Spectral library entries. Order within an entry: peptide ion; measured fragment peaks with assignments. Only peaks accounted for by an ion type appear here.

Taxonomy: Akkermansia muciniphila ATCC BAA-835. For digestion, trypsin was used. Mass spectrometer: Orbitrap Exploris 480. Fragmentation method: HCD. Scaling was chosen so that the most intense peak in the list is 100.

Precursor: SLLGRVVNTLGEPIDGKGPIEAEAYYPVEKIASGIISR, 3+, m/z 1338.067
175.119 7 y1
511.287 9 internal PIDGK
632.372 7 y6
635.379 6 y12^2
703.408 17 y7
725.470 14 b7
816.486 10 y8
839.508 6 b8
904.010 10 b18^2
940.553 7 b9
944.587 10 y9
1053.624 21 b10
1073.631 15 y10
1103.592 6 y20^2
1110.659 7 b11
1132.121 13 y21^2
1173.647 11 b23^2
1196.156 7 y22^2
1209.160 6 b24^2
1209.656 17 b24^2 13C
1224.663 43 y23^2
1225.164 100 y23^2 13C
1239.706 56 b12
1269.752 62 y12
1290.712 9 b25^2
1329.701 6 y25-18^2
1332.383 42 precursor-17^3
1372.228 13 b26^2
1372.729 29 b26^2 13C
1387.253 11 y26^2
1387.747 32 y26^2 13C
1432.823 22 y13
1449.841 10 b14
1564.863 35 b15
1595.880 10 y14
1666.919 7 y15
How sure: almost certain

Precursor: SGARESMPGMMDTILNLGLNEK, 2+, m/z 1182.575
129.102 26 y1-18
373.172 19 y3-17
390.197 53 y3
484.219 13 b5-17
503.284 22 y4
560.304 82 y5
588.275 13 b6
673.390 39 y6
676.280 14 b13^2
691.317 16 a7
719.313 100 b7
723.811 15 b14-18^2
770.408 13 y7-17
787.431 51 y7
900.520 35 y8
902.924 17 b17^2
1004.430 23 b10
1109.531 16 b21^2
1114.647 37 y10
1135.482 19 b11
1173.567 61 precursor-18^2
1250.498 59 b12
1351.542 16 b13
1436.644 16 a14
1464.630 39 b14
1577.715 40 b15
1645.829 25 y15
1691.757 24 b16
1804.845 22 b17
How sure: almost certain